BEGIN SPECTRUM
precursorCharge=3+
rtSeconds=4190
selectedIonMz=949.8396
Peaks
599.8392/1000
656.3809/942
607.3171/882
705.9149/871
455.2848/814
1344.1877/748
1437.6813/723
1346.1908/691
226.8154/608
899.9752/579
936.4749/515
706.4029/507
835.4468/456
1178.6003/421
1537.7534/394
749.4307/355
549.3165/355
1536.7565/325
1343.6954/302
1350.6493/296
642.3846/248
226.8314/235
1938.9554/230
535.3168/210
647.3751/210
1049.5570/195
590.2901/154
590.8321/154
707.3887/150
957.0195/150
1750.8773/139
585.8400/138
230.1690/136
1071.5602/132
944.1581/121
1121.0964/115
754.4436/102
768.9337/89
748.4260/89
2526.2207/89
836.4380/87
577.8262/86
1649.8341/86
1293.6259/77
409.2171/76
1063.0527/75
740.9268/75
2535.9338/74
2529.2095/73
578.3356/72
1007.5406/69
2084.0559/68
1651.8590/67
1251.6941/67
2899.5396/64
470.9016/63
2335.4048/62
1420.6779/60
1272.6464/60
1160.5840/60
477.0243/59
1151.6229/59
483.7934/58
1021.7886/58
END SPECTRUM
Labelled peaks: b6 2+ 599.8392, b7 2+ 656.3809, y5 607.3171, b8 2+ 705.9149, b3 2+ 455.2848, y13 1437.6813, b12 2+ 899.9752, y8 936.4749, y10 1178.6003, y14 isotope 1537.7534, b9 2+ 749.4307, b5 2+ 549.3165, y14 1536.7565, y12 1350.6493, y18 1938.9554, b7-H2O 2+ 647.3751, y9 1049.5570, y5-NH3 590.2901, b6-H2O 2+ 590.8321, y16 1750.8773, b15 2+ 1071.5602, parent-NH3 3+ 944.1581, b16 2+ 1121.0964, b10-H2O 2+ 768.9337, y15 1649.8341, y11 1293.6259, y3 409.2171, b15-NH3 2+ 1063.0527, y10-H2O 1160.5840, b4 2+ 483.7934
Top candidate: (+304.21)-GK(+304.21)DGMTIVSGDEITEVPTYAR
Est. probability: 99%
Mods: a TMTpro tag on the N-terminus and a TMTpro tag on K2 | Elemental formula: C111[13C]14H205N27[15N]4O41S | Calculated mass: 2846.4981 Da | Bond coverage: 14 of 20 | From protein: ADP-heptose synthase (rfaE, Q6MPW9) | Location: 260-280 | Observed mass: 2846.497 Da | Residues the ladder does not order: G1-D3, T14-E15, P17-T18, Y19-R21

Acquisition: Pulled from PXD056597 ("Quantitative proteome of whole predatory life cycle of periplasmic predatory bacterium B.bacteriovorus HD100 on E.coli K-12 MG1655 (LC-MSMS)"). The sample was prepared from Bdellovibrio bacteriovorus HD100. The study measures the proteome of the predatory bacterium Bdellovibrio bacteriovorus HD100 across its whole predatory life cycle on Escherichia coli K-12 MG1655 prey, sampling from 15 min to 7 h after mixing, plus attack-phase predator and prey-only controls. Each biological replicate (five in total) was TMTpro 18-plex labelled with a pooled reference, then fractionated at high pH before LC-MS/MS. Sample conditions: strain: HD100 and K-12 MG1655; material: cell pellet; genotype: wild type; medium: Ca/HEPES buffer. Proteins were subjected to digestion with trypsin. Tandem mass spectra were obtained on Orbitrap Fusion Lumos.